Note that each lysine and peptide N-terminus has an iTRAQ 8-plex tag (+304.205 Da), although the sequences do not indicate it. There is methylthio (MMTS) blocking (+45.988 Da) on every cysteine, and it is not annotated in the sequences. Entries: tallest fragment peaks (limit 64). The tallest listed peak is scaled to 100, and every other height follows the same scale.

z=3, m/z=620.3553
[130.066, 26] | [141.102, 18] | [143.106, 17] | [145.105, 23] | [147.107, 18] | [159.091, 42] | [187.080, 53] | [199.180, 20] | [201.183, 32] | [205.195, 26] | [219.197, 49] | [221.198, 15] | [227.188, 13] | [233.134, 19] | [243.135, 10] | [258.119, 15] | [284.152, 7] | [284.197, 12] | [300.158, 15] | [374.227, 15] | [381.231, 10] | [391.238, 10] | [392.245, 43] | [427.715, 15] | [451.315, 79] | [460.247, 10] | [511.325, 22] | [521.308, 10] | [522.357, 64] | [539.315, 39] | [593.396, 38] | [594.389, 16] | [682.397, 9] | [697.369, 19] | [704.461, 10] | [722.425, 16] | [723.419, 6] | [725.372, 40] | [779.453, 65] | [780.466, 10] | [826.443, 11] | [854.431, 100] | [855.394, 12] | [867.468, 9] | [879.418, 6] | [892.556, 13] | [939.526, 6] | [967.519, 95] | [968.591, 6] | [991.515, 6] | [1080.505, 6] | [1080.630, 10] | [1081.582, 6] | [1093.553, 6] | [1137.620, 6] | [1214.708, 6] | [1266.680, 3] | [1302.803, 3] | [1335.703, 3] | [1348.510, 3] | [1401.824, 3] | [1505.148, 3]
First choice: SFWELIGEAAK
Probability: 99%
Could also be: -
Chemical formula: C73[13C]14H135N19[15N]2O23
Calculated mass: 1858.0450 Da
Precursor error: -0.5 ppm
Bonds covered: 9 of 10
Species: Homo sapiens
Neutral mass: 1858.044 Da
Ions assigned:
159.091 Imm-W
243.135 EL internal
284.197 LIG internal
381.231 y5-H2O 2+
392.245 b1
451.315 y1
511.325 a2
521.308 b2-H2O
522.357 y2
539.315 b2
593.396 y3
722.425 y4
779.453 y5
826.443 a4
854.431 b4
892.556 y6
939.526 a5
967.519 b5
1137.620 b7
1266.680 b8

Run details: This one is from Homo sapiens. Experimental condition: strain: Calu-3; material: cells. Proteolysis was carried out with trypsin. The instrument used was TripleTOF 5600.